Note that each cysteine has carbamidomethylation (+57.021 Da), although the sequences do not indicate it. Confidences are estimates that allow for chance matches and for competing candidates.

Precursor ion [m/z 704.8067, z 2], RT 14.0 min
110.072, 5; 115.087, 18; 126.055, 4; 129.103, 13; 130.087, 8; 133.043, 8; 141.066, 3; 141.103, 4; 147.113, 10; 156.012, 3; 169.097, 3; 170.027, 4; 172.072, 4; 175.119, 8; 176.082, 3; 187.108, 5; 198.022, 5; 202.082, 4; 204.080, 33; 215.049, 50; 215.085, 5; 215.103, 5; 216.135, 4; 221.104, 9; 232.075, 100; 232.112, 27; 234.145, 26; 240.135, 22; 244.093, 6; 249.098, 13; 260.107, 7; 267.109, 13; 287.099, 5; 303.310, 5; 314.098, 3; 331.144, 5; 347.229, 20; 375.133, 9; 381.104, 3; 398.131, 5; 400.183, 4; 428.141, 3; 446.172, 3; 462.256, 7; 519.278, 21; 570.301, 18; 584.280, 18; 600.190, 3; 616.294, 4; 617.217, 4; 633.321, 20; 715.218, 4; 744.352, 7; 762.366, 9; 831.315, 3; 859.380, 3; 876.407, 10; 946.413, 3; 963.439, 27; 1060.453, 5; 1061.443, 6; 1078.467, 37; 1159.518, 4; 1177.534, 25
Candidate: ACVDSNENGDLSK (99%)
Modifications: only the fixed ones; Error: +3.7 ppm; Explained intensity: 67%; Precursor neutral mass: 1407.599 Da
Annotation:
129.103,y1-H2O+
130.087,y1-NH3+
133.043,imm. C(cam)
147.113,y1+
172.072,int(NG)
187.108,int(VD-CO)
202.082,int(SN)
204.080,a2+
215.103,int(VD)
216.135,y2-H2O+
232.075,b2+
232.112,int(CV-CO)
234.145,y2+
244.093,int(NE)
260.107,int(CV)
287.099,int(NGD)
331.144,b3+
347.229,y3+
375.133,int(CVD)
400.183,int(NGDL)
446.172,b4+
462.256,y4+
519.278,y5+
616.294,y6-NH3+
633.321,y6+
744.352,y7-H2O+
762.366,y7+
859.380,y8-NH3+
876.407,y8+
946.413,y9-NH3+
963.439,y9+
1060.453,y10-H2O+
1061.443,y10-NH3+
1078.467,y10+
1159.518,y11-H2O+
1177.534,y11+

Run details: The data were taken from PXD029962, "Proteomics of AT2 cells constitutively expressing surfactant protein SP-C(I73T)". Species of origin: Mus musculus. Sample conditions: strain: C57BL/6J; material: isolated lung alveolar type 2 cells; genotype: Sftpc I73T knock-in with Emc3 deletion in AT2 cells (I73T/CreERT;Emc3 flox/flox). Enzyme: trypsin. Peptides were fragmented with HCD and the spectra were recorded on Q Exactive HF.